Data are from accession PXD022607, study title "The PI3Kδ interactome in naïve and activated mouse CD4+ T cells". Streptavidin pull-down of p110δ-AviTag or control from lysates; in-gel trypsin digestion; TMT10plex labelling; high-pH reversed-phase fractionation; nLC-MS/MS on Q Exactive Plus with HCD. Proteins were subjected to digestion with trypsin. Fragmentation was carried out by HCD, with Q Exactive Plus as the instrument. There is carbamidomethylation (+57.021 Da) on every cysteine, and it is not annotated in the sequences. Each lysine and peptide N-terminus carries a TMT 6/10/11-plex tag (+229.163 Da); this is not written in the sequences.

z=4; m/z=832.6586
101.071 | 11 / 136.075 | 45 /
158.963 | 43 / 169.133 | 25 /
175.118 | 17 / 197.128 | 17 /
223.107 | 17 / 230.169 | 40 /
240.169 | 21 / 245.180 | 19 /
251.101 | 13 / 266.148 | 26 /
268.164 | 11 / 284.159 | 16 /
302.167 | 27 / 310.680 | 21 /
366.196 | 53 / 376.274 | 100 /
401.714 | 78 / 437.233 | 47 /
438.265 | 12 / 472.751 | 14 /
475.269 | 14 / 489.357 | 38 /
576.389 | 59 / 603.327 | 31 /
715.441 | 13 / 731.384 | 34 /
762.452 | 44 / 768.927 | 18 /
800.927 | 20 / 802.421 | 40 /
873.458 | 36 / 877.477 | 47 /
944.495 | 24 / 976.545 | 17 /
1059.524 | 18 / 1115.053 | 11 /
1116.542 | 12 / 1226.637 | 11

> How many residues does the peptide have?
Residue count: 29.

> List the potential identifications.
{"STGQQAAADGSTASNAEEPVSYVDGESLK": "firm"}

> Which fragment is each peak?
y1 = 376.274, y2 = 489.357, y2 2+ = 245.180, y3 = 576.389, y5 = 762.452, y6 = 877.477, y7 = 976.545, y9 = 1226.637, b3 = 475.269, b4 = 603.327, b5 = 731.384, b6 = 802.421, b7 = 873.458, b8 = 944.495, b9 = 1059.524, b10 = 1116.542, internal-PV-CO = 169.133, internal-PV = 197.128, internal-SY-CO = 223.107, internal-SY = 251.101, internal-PVS-H2O = 266.148, internal-PVS = 284.159, imm Q = 101.071, imm Y = 136.075, tag ion = 230.169

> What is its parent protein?
MORC family CW-type zinc finger protein 3 (Morc3, F7BJB9), residues 866 to 894.